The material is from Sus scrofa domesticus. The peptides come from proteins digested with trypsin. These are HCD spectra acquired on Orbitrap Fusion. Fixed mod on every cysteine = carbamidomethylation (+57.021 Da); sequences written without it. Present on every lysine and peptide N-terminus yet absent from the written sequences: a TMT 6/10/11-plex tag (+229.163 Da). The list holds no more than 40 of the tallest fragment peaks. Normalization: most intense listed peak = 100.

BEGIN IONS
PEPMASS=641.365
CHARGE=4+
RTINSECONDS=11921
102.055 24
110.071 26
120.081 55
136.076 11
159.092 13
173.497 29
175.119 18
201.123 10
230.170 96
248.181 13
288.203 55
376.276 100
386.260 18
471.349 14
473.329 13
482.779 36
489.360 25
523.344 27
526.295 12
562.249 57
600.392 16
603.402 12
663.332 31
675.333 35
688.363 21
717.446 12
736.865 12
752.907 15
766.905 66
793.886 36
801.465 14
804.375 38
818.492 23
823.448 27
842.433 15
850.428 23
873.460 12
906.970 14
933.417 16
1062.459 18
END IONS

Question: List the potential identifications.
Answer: CGDLEEELKIVTNNLK (prob. 99%)

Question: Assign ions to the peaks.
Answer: 376.276 -> y1; 489.360 -> y2; 603.402 -> y3; 717.446 -> y4; 818.492 -> y5; 562.249 -> b3; 675.333 -> b4; 804.375 -> b5; 933.417 -> b6; 1062.459 -> b7; 766.905 -> b9^2; 823.448 -> b10^2; 471.349 -> y2-18; 801.465 -> y5-17; 600.392 -> internal ELK; 102.055 -> imm(E); 230.170 -> whole tag

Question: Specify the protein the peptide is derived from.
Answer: Tropomyosin 2 (TPM2, A0A8D0X948), residues 265 to 280.